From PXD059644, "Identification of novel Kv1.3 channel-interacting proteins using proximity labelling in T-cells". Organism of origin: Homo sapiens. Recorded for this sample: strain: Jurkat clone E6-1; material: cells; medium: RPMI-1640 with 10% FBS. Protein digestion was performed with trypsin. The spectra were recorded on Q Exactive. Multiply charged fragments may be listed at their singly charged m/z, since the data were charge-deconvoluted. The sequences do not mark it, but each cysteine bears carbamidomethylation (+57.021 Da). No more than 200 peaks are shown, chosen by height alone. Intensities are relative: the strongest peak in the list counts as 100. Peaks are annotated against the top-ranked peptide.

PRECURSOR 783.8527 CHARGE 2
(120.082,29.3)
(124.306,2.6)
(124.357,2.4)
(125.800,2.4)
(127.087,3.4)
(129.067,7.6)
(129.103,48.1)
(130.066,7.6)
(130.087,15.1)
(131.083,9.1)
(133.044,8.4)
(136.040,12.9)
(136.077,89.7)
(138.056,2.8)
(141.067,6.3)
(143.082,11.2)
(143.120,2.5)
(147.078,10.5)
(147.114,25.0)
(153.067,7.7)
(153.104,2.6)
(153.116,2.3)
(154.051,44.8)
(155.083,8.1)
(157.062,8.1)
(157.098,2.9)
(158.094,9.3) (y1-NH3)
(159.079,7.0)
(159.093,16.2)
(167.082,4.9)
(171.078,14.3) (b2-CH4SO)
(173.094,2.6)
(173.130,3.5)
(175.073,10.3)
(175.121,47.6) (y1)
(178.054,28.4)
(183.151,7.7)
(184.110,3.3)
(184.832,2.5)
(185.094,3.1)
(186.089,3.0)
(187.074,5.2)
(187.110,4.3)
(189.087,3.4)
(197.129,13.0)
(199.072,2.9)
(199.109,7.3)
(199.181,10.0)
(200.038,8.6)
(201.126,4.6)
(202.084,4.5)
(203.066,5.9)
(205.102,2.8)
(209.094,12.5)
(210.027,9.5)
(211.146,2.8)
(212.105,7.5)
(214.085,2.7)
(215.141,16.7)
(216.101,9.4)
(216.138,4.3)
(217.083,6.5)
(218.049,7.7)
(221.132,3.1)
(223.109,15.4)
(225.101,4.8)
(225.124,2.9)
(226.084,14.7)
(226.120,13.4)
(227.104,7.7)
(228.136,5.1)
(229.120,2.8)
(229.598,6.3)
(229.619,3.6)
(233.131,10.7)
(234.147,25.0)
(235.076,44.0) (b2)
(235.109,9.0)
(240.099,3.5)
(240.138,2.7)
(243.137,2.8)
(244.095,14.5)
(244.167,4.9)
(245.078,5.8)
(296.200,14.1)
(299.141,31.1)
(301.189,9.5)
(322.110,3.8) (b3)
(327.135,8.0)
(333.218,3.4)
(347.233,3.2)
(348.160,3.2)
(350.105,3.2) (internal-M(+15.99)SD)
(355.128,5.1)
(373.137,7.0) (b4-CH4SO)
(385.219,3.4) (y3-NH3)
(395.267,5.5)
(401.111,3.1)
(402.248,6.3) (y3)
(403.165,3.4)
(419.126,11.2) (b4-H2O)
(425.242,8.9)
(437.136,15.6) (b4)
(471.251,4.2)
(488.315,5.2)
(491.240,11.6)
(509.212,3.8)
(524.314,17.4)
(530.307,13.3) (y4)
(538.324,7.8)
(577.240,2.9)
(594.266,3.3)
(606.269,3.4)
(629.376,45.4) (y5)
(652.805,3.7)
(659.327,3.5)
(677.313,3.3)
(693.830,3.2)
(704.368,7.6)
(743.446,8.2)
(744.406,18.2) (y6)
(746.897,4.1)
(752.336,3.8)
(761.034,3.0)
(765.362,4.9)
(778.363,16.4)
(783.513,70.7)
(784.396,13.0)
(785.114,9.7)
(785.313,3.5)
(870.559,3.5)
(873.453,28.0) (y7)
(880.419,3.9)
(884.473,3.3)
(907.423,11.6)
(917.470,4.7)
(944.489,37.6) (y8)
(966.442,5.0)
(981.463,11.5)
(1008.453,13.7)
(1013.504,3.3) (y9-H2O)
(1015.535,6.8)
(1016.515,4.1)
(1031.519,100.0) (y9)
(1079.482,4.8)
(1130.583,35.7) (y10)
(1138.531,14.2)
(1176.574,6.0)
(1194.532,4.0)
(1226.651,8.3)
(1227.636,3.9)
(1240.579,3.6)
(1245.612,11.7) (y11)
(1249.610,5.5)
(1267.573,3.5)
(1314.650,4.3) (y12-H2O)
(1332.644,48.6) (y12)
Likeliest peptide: SM(+15.99)SDVSAEDVQNLR (prob. 0.90)
Calculated mass: 1565.6992 Da
Backbone bonds with an ion: 11 of 13
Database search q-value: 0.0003
Protein: LIM domain only protein 7 (LMO7, Q8WWI1)
Location: 704-717
Observed mass: 1565.691 Da
Stretches of unproven order: S1-M2, N12-L13